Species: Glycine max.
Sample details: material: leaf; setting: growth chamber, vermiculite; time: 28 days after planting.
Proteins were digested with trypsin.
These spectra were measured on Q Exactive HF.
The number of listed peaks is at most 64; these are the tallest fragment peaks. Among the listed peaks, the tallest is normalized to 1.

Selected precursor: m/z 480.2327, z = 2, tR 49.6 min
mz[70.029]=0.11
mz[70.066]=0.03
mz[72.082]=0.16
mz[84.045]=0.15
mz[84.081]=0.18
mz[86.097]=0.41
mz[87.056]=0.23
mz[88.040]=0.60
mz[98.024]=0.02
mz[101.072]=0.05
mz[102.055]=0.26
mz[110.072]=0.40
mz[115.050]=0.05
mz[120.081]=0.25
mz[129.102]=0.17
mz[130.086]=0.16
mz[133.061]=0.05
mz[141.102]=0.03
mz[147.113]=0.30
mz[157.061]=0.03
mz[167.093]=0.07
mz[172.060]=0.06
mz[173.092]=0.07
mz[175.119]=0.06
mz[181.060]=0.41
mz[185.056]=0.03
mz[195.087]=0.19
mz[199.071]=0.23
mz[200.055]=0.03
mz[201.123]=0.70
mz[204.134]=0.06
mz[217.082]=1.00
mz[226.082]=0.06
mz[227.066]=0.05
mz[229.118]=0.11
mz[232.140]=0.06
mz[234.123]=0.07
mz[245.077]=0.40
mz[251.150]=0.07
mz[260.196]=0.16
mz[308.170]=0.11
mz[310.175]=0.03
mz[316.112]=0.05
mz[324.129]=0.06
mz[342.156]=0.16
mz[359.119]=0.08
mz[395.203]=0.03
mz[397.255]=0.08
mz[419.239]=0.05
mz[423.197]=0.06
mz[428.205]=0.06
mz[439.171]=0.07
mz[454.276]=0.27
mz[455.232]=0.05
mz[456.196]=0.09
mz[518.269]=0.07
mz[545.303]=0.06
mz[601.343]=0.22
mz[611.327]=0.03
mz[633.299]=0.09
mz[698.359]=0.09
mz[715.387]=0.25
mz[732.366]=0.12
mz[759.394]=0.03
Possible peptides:
  DENFGHLK: 0.99
Chemical formula: C42H62N12O14 | Precursor error: +0.0 ppm | Cleavages seen: 6 of 7 | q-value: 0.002 | Order not fixed by the main ion series: D1-E2
Fragment annotation:
84.045: immonium E-H2O
84.081: immonium K-NH3
86.097: immonium L/I
87.056: immonium N
88.040: a1
102.055: immonium E
110.072: immonium H
120.081: immonium F
129.102: y1-H2O
130.086: y1-NH3
147.113: y1
167.093: GH-CO internal
195.087: GH internal
217.082: a2
227.066: b2-H2O
245.077: b2
251.150: HL internal
260.196: y2
308.170: GHL internal
342.156: FGH internal
359.119: b3
397.255: y3
454.276: y4
456.196: NFGH internal
601.343: y5
698.359: y6-NH3
715.387: y6